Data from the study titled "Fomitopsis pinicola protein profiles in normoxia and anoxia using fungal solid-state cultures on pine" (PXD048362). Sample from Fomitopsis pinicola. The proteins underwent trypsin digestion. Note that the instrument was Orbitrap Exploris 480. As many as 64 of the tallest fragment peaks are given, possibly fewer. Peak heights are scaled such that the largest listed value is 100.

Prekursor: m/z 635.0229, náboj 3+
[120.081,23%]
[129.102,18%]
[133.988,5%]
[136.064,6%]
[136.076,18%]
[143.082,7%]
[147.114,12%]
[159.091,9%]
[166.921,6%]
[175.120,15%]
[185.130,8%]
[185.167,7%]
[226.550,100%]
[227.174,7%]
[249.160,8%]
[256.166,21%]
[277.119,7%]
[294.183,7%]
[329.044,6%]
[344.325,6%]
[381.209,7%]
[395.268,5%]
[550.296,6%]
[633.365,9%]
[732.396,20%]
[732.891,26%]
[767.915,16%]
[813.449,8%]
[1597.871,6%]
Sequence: AALLAPSTQDKEALLSFK (prob. 90%)
Modified residues: none | Chemical formula: C86H143N21O27 | Precursor error: +0.3 ppm | Backbone bonds with an ion: 6 of 17 | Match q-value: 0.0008 | Precursor neutral mass: 1902.047 Da
Assigned peaks: {"147.114": "y(1)", "294.183": "y(2)", "732.396": "y(13)++", "767.915": "y(14)++", "143.082": "b(2)", "256.166": "b(3)", "129.102": "y(1)-H2O", "395.268": "int LLAP", "120.081": "immonium F", "732.891": "y(13)++ iso1"}